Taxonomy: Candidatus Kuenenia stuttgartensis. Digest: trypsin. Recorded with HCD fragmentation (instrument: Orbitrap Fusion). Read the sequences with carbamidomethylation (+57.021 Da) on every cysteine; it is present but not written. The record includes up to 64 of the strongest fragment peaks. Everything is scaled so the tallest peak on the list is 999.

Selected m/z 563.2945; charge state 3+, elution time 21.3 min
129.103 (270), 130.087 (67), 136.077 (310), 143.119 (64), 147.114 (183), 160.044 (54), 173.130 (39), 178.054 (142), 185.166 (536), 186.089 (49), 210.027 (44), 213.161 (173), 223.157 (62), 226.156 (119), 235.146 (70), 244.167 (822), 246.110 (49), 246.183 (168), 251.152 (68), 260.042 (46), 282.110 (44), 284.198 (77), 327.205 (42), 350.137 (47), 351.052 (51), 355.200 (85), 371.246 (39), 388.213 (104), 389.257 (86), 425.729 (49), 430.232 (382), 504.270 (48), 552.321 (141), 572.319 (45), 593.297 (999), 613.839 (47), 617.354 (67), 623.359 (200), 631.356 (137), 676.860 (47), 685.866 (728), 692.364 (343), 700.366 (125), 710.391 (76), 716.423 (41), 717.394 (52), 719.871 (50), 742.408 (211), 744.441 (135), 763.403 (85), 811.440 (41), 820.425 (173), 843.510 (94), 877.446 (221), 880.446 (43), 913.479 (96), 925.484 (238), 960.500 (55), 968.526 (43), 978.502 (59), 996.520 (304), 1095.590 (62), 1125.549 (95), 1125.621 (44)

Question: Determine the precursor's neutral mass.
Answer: The neutral mass is 1686.862 Da, from (m/z − 1.00728) × 3.

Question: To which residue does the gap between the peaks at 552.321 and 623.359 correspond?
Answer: The observed gap, 71.038, agrees with the residue mass of alanine (A), 71.037.

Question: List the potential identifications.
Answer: KFIYASTGGAVYGEPK
Posterior probability: 99%

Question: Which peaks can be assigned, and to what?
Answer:
- 129.10: y1-H2O
- 130.09: y1-NH3
- 136.08: imm. Y
- 147.11: y1
- 186.09: GGA internal
- 226.16: y2-H2O
- 244.17: y2
- 246.11: STG internal
- 350.14: YGE internal
- 355.20: y3-H2O
- 371.25: b3-H2O
- 389.26: b3
- 425.73: b8-H2O 2+
- 430.23: y4
- 552.32: b4
- 593.30: y5
- 623.36: b5
- 692.36: y6
- 710.39: b6
- 763.40: y7
- 811.44: b7
- 820.43: y8
- 877.45: y9
- 925.48: b9
- 968.53: a10
- 978.50: y10
- 996.52: b10
- 1095.59: b11